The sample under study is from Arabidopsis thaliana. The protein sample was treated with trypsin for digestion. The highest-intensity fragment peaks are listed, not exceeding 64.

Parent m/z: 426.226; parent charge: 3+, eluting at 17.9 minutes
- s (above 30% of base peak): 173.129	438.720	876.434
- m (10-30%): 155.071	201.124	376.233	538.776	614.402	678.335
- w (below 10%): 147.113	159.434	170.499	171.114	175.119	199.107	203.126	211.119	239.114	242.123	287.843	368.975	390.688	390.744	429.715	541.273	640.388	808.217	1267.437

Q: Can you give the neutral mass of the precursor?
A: 1275.656 Da, the result of (m/z minus 1.00728) times 3.

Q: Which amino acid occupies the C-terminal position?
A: Lysine (K)

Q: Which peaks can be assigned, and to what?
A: 147.113 [y1 +K], 541.273 [y4 +HQE], 678.335 [y5 +H], 876.434 [y7 +PT], 438.720 [y7^2], 538.776 [y9^2 +SL], 201.124 [b2 +SI], 429.715 [y7-H2O^2], 173.129 [a2], 171.114 [internal PT-CO], 199.107 [internal PT], 211.119 [internal TH-CO], 239.114 [internal TH]

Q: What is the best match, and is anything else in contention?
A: SISLPTHHQEK 99%

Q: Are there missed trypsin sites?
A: Zero.